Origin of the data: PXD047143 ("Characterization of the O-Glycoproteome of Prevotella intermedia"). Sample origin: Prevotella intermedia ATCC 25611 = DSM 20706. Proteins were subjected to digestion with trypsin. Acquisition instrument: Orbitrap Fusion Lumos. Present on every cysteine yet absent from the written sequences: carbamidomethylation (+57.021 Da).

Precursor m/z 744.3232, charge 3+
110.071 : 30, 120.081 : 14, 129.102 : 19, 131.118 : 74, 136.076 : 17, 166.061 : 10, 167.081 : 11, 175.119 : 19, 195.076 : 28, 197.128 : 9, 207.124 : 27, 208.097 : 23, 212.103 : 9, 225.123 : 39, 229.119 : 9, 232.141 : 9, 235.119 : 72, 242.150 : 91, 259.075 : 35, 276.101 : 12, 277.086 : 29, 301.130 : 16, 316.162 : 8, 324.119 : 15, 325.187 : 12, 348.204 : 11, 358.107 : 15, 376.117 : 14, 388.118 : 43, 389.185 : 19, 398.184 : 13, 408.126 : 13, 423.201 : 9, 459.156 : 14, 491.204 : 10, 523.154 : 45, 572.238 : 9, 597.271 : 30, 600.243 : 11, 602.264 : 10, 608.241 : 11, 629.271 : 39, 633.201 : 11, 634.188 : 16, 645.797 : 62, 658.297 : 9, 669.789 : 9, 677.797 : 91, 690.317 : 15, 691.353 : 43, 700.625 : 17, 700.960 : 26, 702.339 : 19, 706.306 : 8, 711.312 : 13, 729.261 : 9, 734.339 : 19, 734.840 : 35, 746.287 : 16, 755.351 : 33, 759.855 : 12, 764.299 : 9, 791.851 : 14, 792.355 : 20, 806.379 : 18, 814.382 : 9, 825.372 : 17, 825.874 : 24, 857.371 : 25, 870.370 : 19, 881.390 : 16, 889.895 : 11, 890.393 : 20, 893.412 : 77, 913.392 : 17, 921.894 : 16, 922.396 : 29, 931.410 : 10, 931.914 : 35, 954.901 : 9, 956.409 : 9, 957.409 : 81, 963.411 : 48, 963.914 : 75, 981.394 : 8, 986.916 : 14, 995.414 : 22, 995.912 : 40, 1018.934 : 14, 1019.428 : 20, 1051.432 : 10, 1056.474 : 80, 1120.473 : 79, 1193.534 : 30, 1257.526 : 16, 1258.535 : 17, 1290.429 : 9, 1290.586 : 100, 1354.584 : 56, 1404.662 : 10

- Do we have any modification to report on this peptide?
  Modified: yes (oxidation on M3 and oxidation on M17).

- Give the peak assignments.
  110.071,imm H
120.081,imm F
136.076,imm Y
175.119,y1
212.103,y3++
225.123,b2-NH3
242.150,b2
325.187,b3-CH4SO
348.204,internal LPH
358.107,internal EMD-H2O
376.117,internal EMD
389.185,b3
398.184,internal PHY
408.126,internal M[Oxidation]EM
423.201,y3
523.154,internal M[Oxidation]EMD
597.271,y10-CH4SO++
600.243,internal PHYSD
629.271,y10++
645.797,y11-CH4SO++
677.797,y11++
691.353,y6-CH4SO
702.339,y12-CH4SO++
734.339,y12++
746.287,b6-H2O
755.351,y6
759.855,y13-CH4SO++
764.299,b6
791.851,y13++
792.355,y13++ iso1
806.379,y7-CH4SO
825.372,y14-CH4SO++
825.874,y14-CH4SO++ iso1
857.371,y14++
870.370,y7
889.895,y15-CH4SO++
890.393,y15-CH4SO++ iso1
893.412,y8-CH4SO
921.894,y15++
922.396,y15++ iso1
957.409,y8
963.411,y16-CH4SO++
963.914,y16-CH4SO++ iso1
995.414,y16++
995.912,y16++ iso1
1056.474,y9-CH4SO
1120.473,y9
1193.534,y10-CH4SO
1257.526,y10
1258.535,y10 iso1
1290.586,y11-CH4SO
1354.584,y11

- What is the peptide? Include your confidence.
  LQM[Oxidation]EMDLPHYSDANFTM[Oxidation]R
Reliability: 0.99

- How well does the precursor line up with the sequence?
  The mass error is -0.7 ppm, as the calculated m/z is 744.3237.